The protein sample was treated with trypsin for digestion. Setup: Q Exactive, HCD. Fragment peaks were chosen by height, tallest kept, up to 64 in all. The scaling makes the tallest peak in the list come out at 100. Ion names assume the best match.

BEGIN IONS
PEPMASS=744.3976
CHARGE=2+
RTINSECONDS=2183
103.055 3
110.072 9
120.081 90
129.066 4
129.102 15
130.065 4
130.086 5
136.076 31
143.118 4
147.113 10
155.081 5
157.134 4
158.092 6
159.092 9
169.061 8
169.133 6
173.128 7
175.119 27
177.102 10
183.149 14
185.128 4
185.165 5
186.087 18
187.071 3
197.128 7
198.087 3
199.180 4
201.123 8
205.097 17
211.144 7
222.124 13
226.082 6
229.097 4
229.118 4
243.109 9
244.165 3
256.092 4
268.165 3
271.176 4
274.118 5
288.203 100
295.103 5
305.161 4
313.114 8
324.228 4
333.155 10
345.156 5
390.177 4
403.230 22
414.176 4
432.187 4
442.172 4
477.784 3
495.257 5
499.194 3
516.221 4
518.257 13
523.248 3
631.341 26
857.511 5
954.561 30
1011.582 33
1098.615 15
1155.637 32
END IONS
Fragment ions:
immonium F	120.081
int. GP	155.081
y1-NH3	158.092
y1	175.119
a2	177.102
int. PI-CO	183.149
int. GQ	186.087
int. LD-CO	201.123
b2	205.097
int. PI	211.144
int. LD	229.118
int. GQG	243.109
int. GPI	268.165
y2-NH3	271.176
y2	288.203
a3	305.161
int. PIL	324.228
b3	333.155
b4	390.177
y3	403.230
y8++	477.784
b6-H2O	516.221
y4	518.257
y5	631.341
y7	857.511
y8	954.561
y9	1011.582
y10	1098.615
y11	1155.637
First choice: FGQGSGPILLDDLR
Match confidence: almost certain
Mods: none
Monoisotopic mass: 1486.7780 Da
Mass error: +1.8 ppm
Precursor neutral mass: 1486.781 Da
Residues whose order the peaks leave open: F1-G2